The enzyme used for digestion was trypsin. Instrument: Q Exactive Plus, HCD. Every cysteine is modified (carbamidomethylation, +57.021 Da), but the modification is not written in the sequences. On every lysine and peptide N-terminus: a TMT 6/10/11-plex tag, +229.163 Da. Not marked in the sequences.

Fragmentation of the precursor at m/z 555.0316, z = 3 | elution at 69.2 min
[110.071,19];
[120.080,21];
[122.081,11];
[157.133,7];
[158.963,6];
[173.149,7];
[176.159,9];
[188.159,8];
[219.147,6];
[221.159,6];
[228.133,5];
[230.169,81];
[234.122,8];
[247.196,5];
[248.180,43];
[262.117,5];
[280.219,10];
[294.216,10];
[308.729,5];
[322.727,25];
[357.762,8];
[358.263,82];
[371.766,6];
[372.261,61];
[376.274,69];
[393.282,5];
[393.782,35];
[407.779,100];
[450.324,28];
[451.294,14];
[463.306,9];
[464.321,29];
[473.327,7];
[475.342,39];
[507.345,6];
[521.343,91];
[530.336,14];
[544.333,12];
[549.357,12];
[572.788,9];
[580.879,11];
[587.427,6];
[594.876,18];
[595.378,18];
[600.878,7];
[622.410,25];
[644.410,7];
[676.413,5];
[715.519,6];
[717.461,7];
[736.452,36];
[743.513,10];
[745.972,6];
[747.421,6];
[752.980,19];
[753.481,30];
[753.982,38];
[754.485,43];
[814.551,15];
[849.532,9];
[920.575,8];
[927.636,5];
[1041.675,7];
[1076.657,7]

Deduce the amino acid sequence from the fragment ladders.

The precursor at m/z 555.0316, charge 3+, has a neutral mass of 1662.073 Da.

y series (read from the C-terminus; start 19.018, water plus a proton):
y1 376.274: +357.256 = K(+229.16)
y2 475.342: +99.068 = V
y3 622.410: +147.068 = F
y4 736.452: +114.042 = N
y5 849.532: +113.080 = L/I
y6 920.575: +71.043 = A
y(n) 1076.657: +156.082 = a gap that fits R, or G + V (order open)
Difference between MH+ and the last y ion: 586.42 = K(+229.16) with the terminal +229.16

b series (read from the N-terminus; start 1.007, a proton):
b1 587.427: +586.420 = K(+229.16) with the terminal +229.16
b(n) 743.513: +156.086 = a gap that fits R, or G + V (order open)
b(n) 814.551: +71.038 = A
b(n) 927.636: +113.085 = L/I
b(n) 1041.675: +114.039 = N
Beyond the last b ion, up to the whole peptide (MH+, less water): 603.39 = an open gap

Together the steps give K{156.086}ALNFVK, with each open stretch written as its mass. L = Leu or Ile.

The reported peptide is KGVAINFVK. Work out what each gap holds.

156.086: GV, 156.090 by calculation
Whole peptide: calculated 1662.080 Da, measured 1662.073.

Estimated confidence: confident
Assignments: 120.080: immonium F, 228.133: IN internal, 230.169: tag ion, 234.122: NF-CO internal, 262.117: NF internal, 294.216: b1++, 322.727: b2++, 358.263: y1-H2O+, 372.261: b3++, 376.274: y1+, 407.779: b4++, 464.321: b5++, 475.342: y2+, 521.343: b6++, 549.357: precursor-NH3+++, 587.427: b1+, 594.876: b7++, 595.378: b7++ isotope, 622.410: y3+, 644.410: b8++, 715.519: a3+, 736.452: y4+, 743.513: b3+, 814.551: b4+, 849.532: y5+, 920.575: y6+, 927.636: b5+, 1041.675: b6+, 1076.657: y8+